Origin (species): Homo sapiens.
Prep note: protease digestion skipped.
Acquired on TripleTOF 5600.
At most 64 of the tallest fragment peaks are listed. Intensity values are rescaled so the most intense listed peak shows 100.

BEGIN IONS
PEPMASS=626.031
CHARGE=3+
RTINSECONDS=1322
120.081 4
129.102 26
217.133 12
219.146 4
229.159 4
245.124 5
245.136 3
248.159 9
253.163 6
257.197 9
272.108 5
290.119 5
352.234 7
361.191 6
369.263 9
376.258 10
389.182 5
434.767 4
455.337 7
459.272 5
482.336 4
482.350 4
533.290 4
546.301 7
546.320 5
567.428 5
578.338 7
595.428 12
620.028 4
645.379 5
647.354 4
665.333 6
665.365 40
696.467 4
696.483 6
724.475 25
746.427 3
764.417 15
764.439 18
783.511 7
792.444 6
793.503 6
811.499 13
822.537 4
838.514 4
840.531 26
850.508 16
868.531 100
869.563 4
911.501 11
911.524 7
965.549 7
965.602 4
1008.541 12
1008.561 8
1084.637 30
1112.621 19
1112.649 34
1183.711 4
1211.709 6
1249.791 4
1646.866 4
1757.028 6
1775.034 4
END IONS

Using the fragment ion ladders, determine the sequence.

Converting the precursor at m/z 626.031 (3+) to neutral mass gives 1875.071 Da.

y ladder from the C-terminus, baseline water + proton = 19.018:
y2 248.159: +229.141 = possibly K + T
y3 376.258: +128.099 = K
y5 578.338: +202.080 = possibly A + M, or C + V, or T + T
y6 665.365: +87.027 = S
y7 764.439: +99.074 = V
y8 911.501: +147.062 = F
y9 1008.561: +97.060 = P
How far from the last y ion to MH+? 867.52 = a gap, left open

b series (read from the N-terminus; start 1.007, a proton):
b? 369.263: +368.256 = a gap, left open
b? 482.350: +113.087 = L/I
b? 595.428: +113.078 = L/I
b? 724.475: +129.047 = E
b? 811.499: +87.024 = S
b? 868.531: +57.032 = G
b? 1112.649: +244.118 = possibly F + P, or L/I + M
b? 1211.709: +99.060 = V
b? 1757.028: +545.319 = a gap, left open
Mass difference, last b ion to MH+ minus H2O: 101.04 = T

b 1757.028 plus y 248.159 differs from the neutral mass plus two protons by 128.10 = K

What the steps support is [368.256]LLESGPFVS[202.080]KKT; they leave the rest open. Read L as L or I.

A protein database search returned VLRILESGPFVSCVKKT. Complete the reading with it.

The gap of 368.256 is VLR, calculated 368.254.
The gap of 202.080 is CV, calculated 202.078.
The peptide's calculated mass is 1875.065 Da.

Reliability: confident, 99%
What each peak is: [(868.531, "b8"), (665.365, "y6"), (1112.649, "b10"), (840.531, "a8"), (724.475, "b6"), (764.439, "y7"), (850.508, "b8-H2O"), (811.499, "b7"), (595.428, "b5"), (911.501, "y8"), (376.258, "y3"), (369.263, "b3"), (248.159, "y2"), (257.197, "internal KK"), (1008.561, "y9"), (352.234, "b3-NH3"), (578.338, "y5"), (783.511, "a7"), (696.483, "a6"), (1757.028, "b16"), (1211.709, "b11"), (793.503, "b7-H2O"), (272.108, "internal VSC-H2O"), (389.182, "internal SGPF"), (290.119, "internal VSC"), (620.028, "p-H2O^3"), (482.350, "b4"), (120.081, "immonium F"), (229.159, "y4-H2O^2"), (647.354, "y6-H2O"), (1646.866, "y15-NH3"), (434.767, "b8^2"), (533.290, "y10^2"), (746.427, "y7-H2O")]